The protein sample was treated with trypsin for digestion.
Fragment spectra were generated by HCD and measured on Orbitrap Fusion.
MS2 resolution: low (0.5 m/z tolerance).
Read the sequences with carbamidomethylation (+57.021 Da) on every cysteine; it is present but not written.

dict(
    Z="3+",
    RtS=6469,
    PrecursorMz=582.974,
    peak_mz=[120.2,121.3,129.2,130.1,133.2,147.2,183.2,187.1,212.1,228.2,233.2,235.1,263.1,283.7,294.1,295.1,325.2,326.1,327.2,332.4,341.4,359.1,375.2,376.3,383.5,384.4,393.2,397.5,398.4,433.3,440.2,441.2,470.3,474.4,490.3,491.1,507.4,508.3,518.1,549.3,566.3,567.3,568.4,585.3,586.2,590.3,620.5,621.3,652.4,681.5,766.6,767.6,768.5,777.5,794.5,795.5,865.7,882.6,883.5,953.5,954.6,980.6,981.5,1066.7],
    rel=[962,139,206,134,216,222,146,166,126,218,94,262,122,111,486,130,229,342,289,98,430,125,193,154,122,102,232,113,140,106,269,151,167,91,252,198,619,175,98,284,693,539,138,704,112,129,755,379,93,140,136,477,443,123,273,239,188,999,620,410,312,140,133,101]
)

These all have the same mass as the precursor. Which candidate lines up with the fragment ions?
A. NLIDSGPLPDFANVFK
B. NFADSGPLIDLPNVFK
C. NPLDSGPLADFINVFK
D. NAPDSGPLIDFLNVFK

Option C. Totals of matched b and y ions: 6 for A, 5 for B, 18 for C and 11 for D.

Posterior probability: 0.99
Peak labels: 147.2 y1, 294.1 y2, 393.2 y3, 507.4 y4, 620.5 y5, 767.6 y6, 882.6 y7, 953.5 y8, 1066.7 y9, 212.1 b2, 325.2 b3, 440.2 b4, 681.5 b7, 341.4 b7++, 794.5 b8, 433.3 b9++, 980.6 b10, 129.2 y1-H2O, 490.3 y4-NH3, 566.3 b6-H2O, 120.2 imm. F, 508.3 y4 iso1, 621.3 y5 iso1, 883.5 y7 iso1, 954.6 y8 iso1